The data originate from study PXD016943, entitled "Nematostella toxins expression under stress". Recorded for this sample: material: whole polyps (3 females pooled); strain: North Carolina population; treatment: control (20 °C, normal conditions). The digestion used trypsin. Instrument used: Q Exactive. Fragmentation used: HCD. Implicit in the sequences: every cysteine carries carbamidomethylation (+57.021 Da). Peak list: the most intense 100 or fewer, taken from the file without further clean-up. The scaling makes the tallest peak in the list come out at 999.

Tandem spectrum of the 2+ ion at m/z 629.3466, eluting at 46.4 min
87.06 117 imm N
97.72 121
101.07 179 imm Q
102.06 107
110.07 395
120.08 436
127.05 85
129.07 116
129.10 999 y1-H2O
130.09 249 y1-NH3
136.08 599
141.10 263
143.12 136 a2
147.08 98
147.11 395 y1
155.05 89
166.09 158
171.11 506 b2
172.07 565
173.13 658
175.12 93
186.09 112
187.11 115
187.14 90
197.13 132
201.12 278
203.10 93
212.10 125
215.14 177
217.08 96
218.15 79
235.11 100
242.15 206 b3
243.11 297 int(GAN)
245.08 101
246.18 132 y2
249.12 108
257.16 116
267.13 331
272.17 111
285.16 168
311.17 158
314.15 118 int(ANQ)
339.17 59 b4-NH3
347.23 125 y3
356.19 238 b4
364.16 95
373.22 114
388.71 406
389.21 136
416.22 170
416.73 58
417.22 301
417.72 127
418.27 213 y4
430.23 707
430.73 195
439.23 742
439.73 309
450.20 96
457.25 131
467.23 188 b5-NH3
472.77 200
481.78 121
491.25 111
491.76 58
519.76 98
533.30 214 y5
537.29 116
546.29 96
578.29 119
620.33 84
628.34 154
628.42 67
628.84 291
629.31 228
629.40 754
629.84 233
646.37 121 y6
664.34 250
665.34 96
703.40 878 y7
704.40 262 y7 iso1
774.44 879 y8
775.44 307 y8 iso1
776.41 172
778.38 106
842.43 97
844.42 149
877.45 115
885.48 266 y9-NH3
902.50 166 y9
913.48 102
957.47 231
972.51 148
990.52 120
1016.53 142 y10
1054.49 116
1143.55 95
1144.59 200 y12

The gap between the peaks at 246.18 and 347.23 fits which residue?
The distance between the peaks is 101.05, which fits the residue mass of threonine (T), 101.05.

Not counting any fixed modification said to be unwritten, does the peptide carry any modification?
No modification to report.

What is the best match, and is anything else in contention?
LGANQAGLDATVK 0.99

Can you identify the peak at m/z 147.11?
The ion at m/z 147.11 is y1, corresponding to the last residue (K), charge 1+.

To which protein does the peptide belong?
Microtubule-actin cross-linking factor 1 (NEMVEDRAFT_v1g189121, A7SF35), residues 767 to 779; the same sequence is also encoded elsewhere (other genes: 1).

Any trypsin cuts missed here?
None present.

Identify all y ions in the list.
y1, y2, y3, y4, y5, y6, y7, y8, y9, y10 and y12.